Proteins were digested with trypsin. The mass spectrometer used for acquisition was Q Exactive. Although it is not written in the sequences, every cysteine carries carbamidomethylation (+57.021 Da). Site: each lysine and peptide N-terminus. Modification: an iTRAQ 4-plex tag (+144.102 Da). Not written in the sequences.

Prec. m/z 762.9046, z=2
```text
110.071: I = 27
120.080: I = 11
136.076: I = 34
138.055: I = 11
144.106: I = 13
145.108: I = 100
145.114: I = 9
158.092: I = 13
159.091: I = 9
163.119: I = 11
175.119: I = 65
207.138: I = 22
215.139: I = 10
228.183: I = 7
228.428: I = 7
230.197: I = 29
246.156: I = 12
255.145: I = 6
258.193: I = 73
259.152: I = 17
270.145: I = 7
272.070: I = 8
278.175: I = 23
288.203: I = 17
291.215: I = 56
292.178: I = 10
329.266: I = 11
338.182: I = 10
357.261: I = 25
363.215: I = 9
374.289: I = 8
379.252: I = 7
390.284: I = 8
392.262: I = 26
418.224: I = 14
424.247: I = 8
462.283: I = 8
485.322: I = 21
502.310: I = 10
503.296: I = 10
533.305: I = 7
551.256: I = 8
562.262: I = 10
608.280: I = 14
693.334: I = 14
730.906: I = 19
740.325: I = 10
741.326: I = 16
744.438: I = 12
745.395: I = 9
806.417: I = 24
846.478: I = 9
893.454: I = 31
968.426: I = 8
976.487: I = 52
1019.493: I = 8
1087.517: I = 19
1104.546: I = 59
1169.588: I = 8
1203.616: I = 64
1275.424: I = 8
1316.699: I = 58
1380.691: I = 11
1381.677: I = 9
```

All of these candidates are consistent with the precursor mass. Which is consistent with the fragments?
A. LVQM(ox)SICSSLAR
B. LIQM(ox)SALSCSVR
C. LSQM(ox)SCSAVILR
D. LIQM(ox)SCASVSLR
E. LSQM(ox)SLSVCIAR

A, sequence LVQM(ox)SICSSLAR.

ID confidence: 0.99
Fragment annotation:
- 145.108: tag ion
- 158.092: y1-17
- 175.119: y1
- 230.197: a1
- 246.156: y2
- 258.193: b1
- 329.266: a2
- 357.261: b2
- 485.322: b3
- 533.305: y5
- 693.334: y6
- 730.906: p-64^2
- 806.417: y7
- 893.454: y8
- 976.487: y9-64
- 1104.546: y10-64
- 1203.616: y11-64